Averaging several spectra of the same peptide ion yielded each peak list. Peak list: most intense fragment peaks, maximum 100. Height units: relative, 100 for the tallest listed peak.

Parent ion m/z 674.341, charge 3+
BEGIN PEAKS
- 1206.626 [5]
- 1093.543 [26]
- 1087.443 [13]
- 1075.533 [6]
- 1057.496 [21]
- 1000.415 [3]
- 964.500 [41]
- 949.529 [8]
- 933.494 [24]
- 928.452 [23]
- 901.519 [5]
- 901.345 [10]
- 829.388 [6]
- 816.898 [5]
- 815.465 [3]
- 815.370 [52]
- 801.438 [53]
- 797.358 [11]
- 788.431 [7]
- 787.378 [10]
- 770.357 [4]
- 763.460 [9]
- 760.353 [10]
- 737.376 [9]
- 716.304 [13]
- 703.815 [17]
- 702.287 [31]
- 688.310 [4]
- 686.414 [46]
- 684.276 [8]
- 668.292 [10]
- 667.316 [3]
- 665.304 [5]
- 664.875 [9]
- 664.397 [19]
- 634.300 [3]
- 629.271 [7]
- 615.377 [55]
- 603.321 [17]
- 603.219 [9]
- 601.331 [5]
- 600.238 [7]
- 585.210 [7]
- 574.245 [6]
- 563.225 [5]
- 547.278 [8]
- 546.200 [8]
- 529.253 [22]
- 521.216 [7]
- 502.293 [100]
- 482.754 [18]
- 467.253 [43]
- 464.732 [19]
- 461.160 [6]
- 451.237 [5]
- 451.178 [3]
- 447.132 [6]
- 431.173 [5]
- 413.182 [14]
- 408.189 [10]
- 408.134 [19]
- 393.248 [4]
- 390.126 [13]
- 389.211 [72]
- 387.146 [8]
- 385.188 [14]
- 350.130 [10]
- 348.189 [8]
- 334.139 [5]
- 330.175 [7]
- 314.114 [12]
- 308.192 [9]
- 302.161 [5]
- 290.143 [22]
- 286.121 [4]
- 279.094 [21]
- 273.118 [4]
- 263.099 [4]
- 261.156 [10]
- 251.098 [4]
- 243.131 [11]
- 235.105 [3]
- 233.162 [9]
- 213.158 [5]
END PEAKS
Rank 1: VSEDDK[Acetyl]LVEYDALLVDR
Assignment confidence: 0.99
Calculated mass: 2020.0001 Da | Share of listed intensity explained: 58%
Fragment ions: 213.158 (LV internal) | 251.098 (YD-CO internal) | 273.118 (y2-NH3) | 279.094 (YD internal) | 290.143 (y2) | 308.192 (y5++) | 350.130 (YDA internal) | 389.211 (y3) | 390.126 (EYD-H2O internal) | 408.134 (EYD internal) | 431.173 (b4) | 447.132 (SEDD internal) | 464.732 (b8++) | 482.754 (y8++) | 502.293 (y4) | 529.253 (b9++) | 546.200 (b5) | 547.278 (y9++) | 615.377 (y5) | 668.292 (b11++) | 686.414 (y6) | 688.310 (a6) | 703.815 (b12++) | 716.304 (b6) | 760.353 (b13++) | 801.438 (y7) | 816.898 (b14++) | 829.388 (b7) | 928.452 (b8) | 964.500 (y8) | 1057.496 (b9) | 1075.533 (y9-H2O) | 1093.543 (y9)

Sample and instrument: This sample is of Zea mays origin. Fragmentation | CID.